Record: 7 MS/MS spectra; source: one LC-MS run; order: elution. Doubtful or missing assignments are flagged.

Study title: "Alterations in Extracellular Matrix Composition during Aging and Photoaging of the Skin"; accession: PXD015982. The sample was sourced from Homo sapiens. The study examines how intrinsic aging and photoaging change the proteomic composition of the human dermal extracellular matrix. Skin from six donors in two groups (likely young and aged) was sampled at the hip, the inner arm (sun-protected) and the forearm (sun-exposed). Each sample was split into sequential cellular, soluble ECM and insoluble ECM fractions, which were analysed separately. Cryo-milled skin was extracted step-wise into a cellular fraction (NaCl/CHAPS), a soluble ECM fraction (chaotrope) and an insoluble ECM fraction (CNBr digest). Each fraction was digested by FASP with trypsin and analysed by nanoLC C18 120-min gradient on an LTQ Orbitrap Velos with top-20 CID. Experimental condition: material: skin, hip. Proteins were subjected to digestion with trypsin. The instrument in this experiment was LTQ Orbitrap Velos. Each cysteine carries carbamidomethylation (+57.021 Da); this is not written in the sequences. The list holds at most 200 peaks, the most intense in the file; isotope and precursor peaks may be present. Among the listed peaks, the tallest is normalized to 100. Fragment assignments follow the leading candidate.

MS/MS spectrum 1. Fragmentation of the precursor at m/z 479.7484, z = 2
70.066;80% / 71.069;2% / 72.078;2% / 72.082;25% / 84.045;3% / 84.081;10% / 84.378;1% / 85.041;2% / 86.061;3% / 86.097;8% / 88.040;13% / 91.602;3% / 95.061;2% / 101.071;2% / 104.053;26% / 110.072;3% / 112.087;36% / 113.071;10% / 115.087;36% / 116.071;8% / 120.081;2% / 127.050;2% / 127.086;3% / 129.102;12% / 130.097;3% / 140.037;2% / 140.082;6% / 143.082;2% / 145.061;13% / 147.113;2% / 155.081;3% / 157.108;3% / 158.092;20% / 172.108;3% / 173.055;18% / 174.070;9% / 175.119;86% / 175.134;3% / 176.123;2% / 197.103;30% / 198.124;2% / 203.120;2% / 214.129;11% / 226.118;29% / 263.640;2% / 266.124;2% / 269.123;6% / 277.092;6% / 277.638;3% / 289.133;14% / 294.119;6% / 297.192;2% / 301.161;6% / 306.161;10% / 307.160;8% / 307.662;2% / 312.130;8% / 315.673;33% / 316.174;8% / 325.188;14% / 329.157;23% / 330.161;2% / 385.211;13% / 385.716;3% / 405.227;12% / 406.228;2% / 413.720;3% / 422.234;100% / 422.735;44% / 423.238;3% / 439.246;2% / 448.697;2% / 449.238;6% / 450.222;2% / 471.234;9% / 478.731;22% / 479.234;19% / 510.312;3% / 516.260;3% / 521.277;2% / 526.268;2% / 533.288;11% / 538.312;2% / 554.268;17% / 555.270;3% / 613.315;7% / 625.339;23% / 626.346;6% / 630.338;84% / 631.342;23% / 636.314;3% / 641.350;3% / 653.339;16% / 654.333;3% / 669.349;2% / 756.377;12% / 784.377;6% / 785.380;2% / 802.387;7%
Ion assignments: 422.234 [y7²⁺], 175.119 [y1], 630.338 [y5], 70.066 [immonium P], 422.735 [y7²⁺+i], 112.087 [immonium R-NH3], 315.673 [y5²⁺], 226.118 [internal PQ], 104.053 [immonium M], 72.082 [immonium V], 631.342 [y5+i], 329.157 [b3], 625.339 [a6], 158.092 [y1-NH3], 173.055 [b2], 554.268 [b5], 653.339 [b6], 289.133 [y2-NH3], 325.188 [internal PQV], 385.211 [y6-NH3²⁺], 88.040 [a1], 145.061 [a2], 405.227 [y3], 756.377 [a7], 214.129 [internal GR], 533.288 [y4], 306.161 [y2], 471.234 [precursor-NH3²⁺], 312.130 [b3-NH3], 307.160 [y5-NH3²⁺], 316.174 [y5²⁺+i], 613.315 [y5-NH3], 626.346 [a6+i], 301.161 [a3], 269.123 [b5-NH3²⁺], 784.377 [b7], 555.270 [b5+i], 277.638 [b5²⁺], 157.108 [y1-H2O], 516.260 [y4-NH3], 413.720 [y7-NH3²⁺], 84.045 [immonium Q-NH3], 636.314 [b6-NH3], 423.238 [y7²⁺+2i], 385.716 [y6-NH3²⁺+i], 785.380 [b7+i], 307.662 [y5-NH3²⁺+i], 198.124 [internal PQ-CO], 406.228 [y3+i], 330.161 [b3+i], 101.071 [immonium Q], 176.123 [y1+i], 71.069 [immonium P+i]
Candidate sequences:
  DGRPQVMR, secure
PTMs: none
Error: +0.8 ppm

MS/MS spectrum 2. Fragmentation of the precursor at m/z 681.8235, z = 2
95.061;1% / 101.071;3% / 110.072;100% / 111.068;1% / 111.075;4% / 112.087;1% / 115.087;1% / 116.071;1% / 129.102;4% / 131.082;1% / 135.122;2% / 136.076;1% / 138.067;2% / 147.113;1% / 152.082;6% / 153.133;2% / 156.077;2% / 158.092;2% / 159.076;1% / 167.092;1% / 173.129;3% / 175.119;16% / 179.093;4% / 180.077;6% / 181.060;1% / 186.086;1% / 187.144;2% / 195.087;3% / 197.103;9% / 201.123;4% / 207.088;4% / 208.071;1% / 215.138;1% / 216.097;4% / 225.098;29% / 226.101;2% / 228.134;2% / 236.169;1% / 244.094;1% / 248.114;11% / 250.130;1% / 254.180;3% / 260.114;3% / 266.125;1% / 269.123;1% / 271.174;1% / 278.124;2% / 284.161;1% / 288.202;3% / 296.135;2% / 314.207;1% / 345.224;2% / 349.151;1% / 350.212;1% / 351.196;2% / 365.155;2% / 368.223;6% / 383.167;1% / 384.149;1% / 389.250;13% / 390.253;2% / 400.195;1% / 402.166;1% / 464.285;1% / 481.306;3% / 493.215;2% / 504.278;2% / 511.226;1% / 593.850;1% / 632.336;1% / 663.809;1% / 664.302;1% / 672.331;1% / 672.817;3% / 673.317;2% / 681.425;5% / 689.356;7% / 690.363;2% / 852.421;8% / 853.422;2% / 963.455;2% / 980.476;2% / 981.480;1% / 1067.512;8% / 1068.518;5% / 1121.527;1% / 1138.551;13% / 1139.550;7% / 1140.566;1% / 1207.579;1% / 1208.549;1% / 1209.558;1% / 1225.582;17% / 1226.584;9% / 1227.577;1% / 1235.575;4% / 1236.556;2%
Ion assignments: 110.072 [immonium H], 225.098 [b2], 1225.582 [y11], 175.119 [y1], 389.250 [y3], 1138.551 [y10], 1226.584 [y11+i], 197.103 [a2], 852.421 [y7], 1067.512 [y9], 1139.550 [y10+i], 689.356 [y6], 1068.518 [y9+i], 207.088 [b2-H2O], 216.097 [internal SQ], 111.075 [immonium H+i], 288.202 [y2], 101.071 [immonium Q], 672.817 [precursor-H2O²⁺], 980.476 [y8], 158.092 [y1-NH3], 365.155 [b4-H2O], 673.317 [precursor-H2O²⁺+i], 690.363 [y6+i], 504.278 [y4], 296.135 [b3], 493.215 [b5-H2O], 278.124 [b3-H2O], 390.253 [y3+i], 226.101 [b2+i], 963.455 [y8-NH3], 853.422 [y7+i], 187.144 [internal TI-CO], 349.151 [internal QYG], 159.076 [internal SA], 1207.579 [y11-H2O], 1208.549 [y11-NH3], 136.076 [immonium Y], 981.480 [y8+i], 1227.577 [y11+2i], 215.138 [internal TI], 1209.558 [y11-NH3+i], 511.226 [b5], 672.331 [y6-NH3], 1121.527 [y10-NH3], 186.086 [internal GQ], 131.082 [internal SA-CO], 632.336 [y5], 271.174 [y2-NH3], 383.167 [b4], 244.094 [internal QD], 112.087 [immonium R-NH3]
Candidate sequences:
  HSASQYGQDTIR, secure
PTMs: none
Error: +0.0 ppm

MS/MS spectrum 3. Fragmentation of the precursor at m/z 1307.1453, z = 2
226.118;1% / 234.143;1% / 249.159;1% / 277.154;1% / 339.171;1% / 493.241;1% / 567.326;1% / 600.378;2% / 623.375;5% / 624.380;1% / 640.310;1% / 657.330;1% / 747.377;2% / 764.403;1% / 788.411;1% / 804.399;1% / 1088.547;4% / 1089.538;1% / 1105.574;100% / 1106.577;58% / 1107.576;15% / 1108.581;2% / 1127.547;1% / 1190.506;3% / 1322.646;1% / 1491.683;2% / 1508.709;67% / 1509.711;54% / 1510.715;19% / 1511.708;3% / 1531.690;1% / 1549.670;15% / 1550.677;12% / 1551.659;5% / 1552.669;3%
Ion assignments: none made
Candidate sequences: no reliable match

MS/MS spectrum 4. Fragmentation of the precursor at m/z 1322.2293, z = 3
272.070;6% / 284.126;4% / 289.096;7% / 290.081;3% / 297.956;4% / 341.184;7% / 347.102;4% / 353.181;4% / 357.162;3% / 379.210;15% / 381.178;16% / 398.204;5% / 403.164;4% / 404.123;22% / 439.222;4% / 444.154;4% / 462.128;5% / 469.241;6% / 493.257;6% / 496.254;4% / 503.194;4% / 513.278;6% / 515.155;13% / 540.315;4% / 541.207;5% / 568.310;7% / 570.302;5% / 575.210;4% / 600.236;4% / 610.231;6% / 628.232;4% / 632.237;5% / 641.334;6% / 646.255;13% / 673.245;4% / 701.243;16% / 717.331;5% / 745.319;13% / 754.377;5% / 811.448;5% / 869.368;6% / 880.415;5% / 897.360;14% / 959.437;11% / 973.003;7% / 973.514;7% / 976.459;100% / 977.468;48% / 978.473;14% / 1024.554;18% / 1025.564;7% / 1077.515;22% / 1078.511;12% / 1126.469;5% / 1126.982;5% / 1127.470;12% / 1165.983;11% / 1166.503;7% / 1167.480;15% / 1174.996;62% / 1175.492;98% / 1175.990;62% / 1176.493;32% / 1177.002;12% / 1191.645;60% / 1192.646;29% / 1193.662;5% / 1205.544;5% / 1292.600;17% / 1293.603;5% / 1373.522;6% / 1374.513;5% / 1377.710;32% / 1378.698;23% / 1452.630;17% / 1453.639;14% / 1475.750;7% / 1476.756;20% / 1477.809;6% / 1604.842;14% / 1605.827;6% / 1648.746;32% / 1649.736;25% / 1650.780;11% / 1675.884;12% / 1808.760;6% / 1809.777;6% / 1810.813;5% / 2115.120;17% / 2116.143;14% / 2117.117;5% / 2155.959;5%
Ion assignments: 976.459 [y10], 1175.492 [y22²⁺+i], 1174.996 [y22²⁺], 1175.990 [y22²⁺+2i], 977.468 [y10+i], 1176.493 [y22²⁺+3i], 1648.746 [y16], 1649.736 [y16+i], 1077.515 [y11], 404.123 [internal CQD], 1452.630 [y14], 1292.600 [y13], 701.243 [internal PPGECC], 381.178 [internal PPGE], 379.210 [y3], 1453.639 [y14+i], 978.473 [y10+2i], 646.255 [b5], 745.319 [b6], 1078.511 [y11+i], 1165.983 [y22-H2O²⁺], 959.437 [y10-NH3], 289.096 [internal CQ], 1809.777 [y17+i], 493.257 [y4], 272.070 [internal EC-H2O], 1808.760 [y17], 1810.813 [b16], 462.128 [internal DCAD], 1293.603 [y13+i], 1126.469 [y21²⁺], 541.207 [internal PPGEC], 353.181 [internal TPPG], 284.126 [internal ADP], 347.102 [internal DCA], 444.154 [internal CADP], 628.232 [b5-H2O], 503.194 [internal CQDV], 403.164 [b3], 357.162 [internal CPV], 290.081 [internal EC]
Candidate sequences:
  IECQDVLDCADPVTPPGECCPVCSQTPGGGNTNFGR, probable
PTMs: only the fixed ones
Error: +1.8 ppm

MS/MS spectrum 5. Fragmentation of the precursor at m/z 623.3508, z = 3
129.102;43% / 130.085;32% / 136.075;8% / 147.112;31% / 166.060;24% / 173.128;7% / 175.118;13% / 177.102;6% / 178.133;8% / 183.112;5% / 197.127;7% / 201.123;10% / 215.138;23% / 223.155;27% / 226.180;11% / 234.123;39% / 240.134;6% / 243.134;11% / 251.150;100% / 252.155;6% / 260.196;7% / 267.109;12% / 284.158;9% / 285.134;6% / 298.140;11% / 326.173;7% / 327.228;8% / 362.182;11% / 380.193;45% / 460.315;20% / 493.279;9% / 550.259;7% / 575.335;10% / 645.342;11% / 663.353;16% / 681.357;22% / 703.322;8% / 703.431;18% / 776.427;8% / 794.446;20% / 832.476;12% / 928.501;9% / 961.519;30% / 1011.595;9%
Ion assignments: 251.150 [b2], 380.193 [b3], 129.102 [y1-H2O], 130.085 [y1-NH3], 147.112 [y1], 961.519 [y8], 223.155 [a2], 215.138 [internal LT], 681.357 [b6], 460.315 [y4], 794.446 [b7], 703.431 [y6], 663.353 [b6-H2O], 832.476 [y7], 267.109 [internal HE], 243.134 [internal EL], 362.182 [b3-H2O], 575.335 [y5], 201.123 [internal SL], 493.279 [b4], 776.427 [b7-H2O], 197.127 [internal LT-H2O], 260.196 [y2], 173.128 [internal SL-CO], 252.155 [b2+i], 183.112 [internal SL-H2O]
Candidate sequences:
  LHELTSLLEEKDSLIK, secure
PTMs: none
Error: +0.2 ppm

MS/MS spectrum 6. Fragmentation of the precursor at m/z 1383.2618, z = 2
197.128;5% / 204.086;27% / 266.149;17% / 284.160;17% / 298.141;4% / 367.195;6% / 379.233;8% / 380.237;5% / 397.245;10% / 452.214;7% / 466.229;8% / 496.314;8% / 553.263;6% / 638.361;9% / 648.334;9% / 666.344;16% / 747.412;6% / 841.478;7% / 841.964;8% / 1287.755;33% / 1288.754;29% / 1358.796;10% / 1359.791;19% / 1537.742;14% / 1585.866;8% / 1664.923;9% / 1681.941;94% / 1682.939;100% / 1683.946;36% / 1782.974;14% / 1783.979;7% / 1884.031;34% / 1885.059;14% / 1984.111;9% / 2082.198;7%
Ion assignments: 1682.939 [y16+i], 1681.941 [y16], 1683.946 [y16+2i], 1884.031 [y18], 1287.755 [y12], 1288.754 [y12+i], 284.160 [internal PVS], 266.149 [internal APP], 666.344 [b7-H2O], 1782.974 [y17], 397.245 [internal PVSI], 1358.796 [y13], 638.361 [y5], 1664.923 [y16-NH3], 379.233 [internal PPAL], 496.314 [internal PVSIV], 466.229 [b5-H2O], 1783.979 [y17+i], 841.478 [y16²⁺], 2082.198 [y20], 553.263 [b6-H2O], 197.128 [internal PV], 298.141 [internal PEA]
Candidate sequences:
  EGTPVSIVVTTPPEAPPALGTLHVVQR, probable
PTMs: none
Error: -1.2 ppm

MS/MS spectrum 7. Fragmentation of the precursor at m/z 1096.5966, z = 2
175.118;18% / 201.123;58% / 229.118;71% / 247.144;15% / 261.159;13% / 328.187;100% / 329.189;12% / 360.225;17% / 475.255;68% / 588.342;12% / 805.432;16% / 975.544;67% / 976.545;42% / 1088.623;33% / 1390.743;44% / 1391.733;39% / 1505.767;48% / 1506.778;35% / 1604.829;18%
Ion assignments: 328.187 [b3], 229.118 [b2], 475.255 [b4], 975.544 [y9], 201.123 [a2], 1505.767 [y15], 1390.743 [y14], 976.545 [y9+i], 1506.778 [y15+i], 1088.623 [y10], 175.118 [y1], 1604.829 [y16], 360.225 [internal IVF], 805.432 [y7], 247.144 [internal VF], 261.159 [internal FL], 329.189 [b3+i], 588.342 [b5]
Candidate sequences:
  DIVFLVDGSSALGLANFNAIR, probable
PTMs: none
Error: +6.8 ppm